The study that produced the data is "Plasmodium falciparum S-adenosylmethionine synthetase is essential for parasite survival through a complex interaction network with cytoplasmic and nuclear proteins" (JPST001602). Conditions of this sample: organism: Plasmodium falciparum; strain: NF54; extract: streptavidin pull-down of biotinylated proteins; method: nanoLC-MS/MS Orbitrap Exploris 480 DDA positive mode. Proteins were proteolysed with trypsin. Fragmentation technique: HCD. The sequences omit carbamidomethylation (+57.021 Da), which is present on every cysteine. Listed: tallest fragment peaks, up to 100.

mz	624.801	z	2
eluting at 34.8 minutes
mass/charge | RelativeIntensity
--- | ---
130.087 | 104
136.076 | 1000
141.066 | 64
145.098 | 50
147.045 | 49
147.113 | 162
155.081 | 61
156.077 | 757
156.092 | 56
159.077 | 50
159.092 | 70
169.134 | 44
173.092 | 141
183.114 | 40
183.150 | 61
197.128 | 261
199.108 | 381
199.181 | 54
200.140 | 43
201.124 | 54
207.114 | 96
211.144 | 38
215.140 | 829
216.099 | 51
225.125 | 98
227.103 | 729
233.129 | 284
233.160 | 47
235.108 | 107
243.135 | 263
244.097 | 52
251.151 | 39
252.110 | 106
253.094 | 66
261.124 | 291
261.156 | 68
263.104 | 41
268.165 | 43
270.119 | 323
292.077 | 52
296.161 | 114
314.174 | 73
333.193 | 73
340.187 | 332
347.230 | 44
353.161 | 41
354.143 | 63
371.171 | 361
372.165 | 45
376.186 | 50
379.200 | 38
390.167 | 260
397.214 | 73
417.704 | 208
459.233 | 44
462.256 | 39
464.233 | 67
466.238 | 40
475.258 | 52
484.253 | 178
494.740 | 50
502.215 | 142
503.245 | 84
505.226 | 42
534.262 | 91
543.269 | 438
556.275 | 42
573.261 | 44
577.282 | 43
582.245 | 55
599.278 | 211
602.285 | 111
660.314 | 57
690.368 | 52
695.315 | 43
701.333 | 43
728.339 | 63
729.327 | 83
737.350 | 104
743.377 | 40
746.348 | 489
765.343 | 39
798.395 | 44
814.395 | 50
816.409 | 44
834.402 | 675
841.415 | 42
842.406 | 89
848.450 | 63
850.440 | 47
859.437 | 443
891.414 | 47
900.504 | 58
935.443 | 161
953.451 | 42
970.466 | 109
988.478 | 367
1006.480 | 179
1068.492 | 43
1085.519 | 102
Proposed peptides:
  YPELFDLTNH (99%)
Matched intensity: 67% | Bond coverage: 9 of 9 | Residues whose order the peaks leave open: none
Peaks accounted for: 136.076 imm(Y) | 156.077 y1 | 197.128 internal LT-18 | 199.108 internal PE-28 | 215.140 internal LT | 216.099 internal TN | 227.103 internal PE | 233.129 a2 | 235.108 internal FD-28 | 252.110 y2-18 | 253.094 y2-17 | 261.124 b2 | 263.104 internal FD | 270.119 y2 | 340.187 internal PEL | 353.161 y3-18 | 354.143 y3-17 | 371.171 y3 | 376.186 internal LFD | 390.167 b3 | 466.238 y4-18 | 475.258 a4 | 484.253 y4 | 494.740 y8^2+ | 503.245 b4 | 534.262 y9-18^2+ | 543.269 y9^2+ | 582.245 y5-17 | 599.278 y5 | 602.285 internal PELFD | 728.339 y6-18 | 729.327 y6-17 | 746.348 y6 | 765.343 b6 | 841.415 y7-18 | 842.406 y7-17 | 859.437 y7 | 970.466 y8-18 | 988.478 y8 | 1068.492 y9-17 | 1085.519 y9
Likely also present: ELATPLCMWK [z=2] - 147.113 y1 | 243.135 b2 | 333.193 y2 | 464.233 y3 | 737.350 y5 | 834.402 y6 | 935.443 y7 | 1006.480 y8